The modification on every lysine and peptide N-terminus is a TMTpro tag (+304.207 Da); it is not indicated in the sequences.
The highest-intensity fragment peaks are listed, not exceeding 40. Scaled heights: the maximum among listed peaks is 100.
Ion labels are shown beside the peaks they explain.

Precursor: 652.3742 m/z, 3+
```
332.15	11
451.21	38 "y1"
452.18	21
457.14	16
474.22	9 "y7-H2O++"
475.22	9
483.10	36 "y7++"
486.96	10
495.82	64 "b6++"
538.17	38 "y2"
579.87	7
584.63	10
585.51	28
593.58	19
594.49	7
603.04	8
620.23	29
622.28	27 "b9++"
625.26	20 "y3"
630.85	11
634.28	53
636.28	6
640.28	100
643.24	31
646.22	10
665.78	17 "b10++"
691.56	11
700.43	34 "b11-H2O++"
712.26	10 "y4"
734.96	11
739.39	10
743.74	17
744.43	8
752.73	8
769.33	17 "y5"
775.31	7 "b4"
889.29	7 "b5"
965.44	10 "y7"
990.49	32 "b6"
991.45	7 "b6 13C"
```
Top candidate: QTLQNTPVGSSSK
How sure: very strong, 99%
Runners-up: none
PTMs: only the fixed ones
Chemical formula: C71[13C]14H145N19[15N]4O28
Mass error: +1.4 ppm
Explained intensity: 45%
Cleavages seen: 8 of 12
Protein's organism: Mus musculus

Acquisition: Organism: Mus musculus. The study asks how acute loss of H3K4me3, induced by auxin-triggered degradation of the SET1/COMPASS subunit DPY30 in mouse embryonic stem cells, affects RNA polymerase II transcription. In this dataset the RNA polymerase II interactome is compared between DMSO-treated (0 h) and auxin-treated (8 h) DPY30-mAID cells, using RNA polymerase II and IgG immunoprecipitations quantified together by TMTpro multiplexing. Experimental condition: strain: E14 embryonic stem cells, DPY30-mAID; material: cells; extract: immunoprecipitate; mixed conditions: vehicle (DMSO) 0 h and auxin 8 h; anti-RNA polymerase II and IgG control pull-downs. Digestion enzyme: trypsin. The fragmentation method was CID, and the measurements were made on Orbitrap Fusion Lumos. Fragment m/z values are accurate only to about 0.5.